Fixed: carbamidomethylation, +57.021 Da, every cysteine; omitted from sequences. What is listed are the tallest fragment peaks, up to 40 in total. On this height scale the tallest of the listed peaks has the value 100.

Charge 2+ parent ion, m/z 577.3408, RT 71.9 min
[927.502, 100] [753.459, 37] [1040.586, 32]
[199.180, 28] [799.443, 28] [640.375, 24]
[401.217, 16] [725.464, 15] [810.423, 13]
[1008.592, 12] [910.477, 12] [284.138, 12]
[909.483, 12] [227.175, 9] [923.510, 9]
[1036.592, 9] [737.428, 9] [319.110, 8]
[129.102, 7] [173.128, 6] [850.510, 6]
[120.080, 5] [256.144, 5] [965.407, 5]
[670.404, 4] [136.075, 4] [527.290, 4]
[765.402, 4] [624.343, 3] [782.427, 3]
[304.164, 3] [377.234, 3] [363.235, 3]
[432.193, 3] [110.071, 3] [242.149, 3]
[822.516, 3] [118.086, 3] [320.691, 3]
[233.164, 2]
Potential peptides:
1. ILQERIPWV (near certain, 99%)
Mods: none
Elemental formula: C55H88N14O13
Calculated monoisotopic mass: 1152.6655 Da
Precursor mass error: +1.3 ppm
Intensity explained: 81%
From protein: Tyrosine-protein kinase JAK2 (JAK2, O60674)
Precursor neutral mass: 1152.667 Da
Assigned peaks:
927.502  y7
753.459  b6
1040.586  y8
199.180  a2
799.443  y6
640.375  b5
401.217  y3
725.464  a6
1008.592  a8
910.477  y7-NH3
284.138  internal-PW
909.483  y7-H2O
227.175  b2
1036.592  b8
850.510  b7
256.144  internal-PW-CO
670.404  y5
527.290  internal-LQER
304.164  y2
377.234  b6²⁺
242.149  internal-LQ
822.516  a7
118.086  y1
320.691  b5²⁺

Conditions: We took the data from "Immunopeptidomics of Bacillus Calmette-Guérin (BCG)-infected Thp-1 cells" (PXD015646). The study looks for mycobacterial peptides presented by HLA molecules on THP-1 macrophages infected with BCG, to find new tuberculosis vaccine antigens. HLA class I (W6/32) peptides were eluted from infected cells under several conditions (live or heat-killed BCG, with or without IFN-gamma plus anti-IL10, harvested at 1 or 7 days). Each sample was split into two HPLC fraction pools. The peptides were analyzed without enzymatic digestion. Recorded on Orbitrap Fusion Lumos.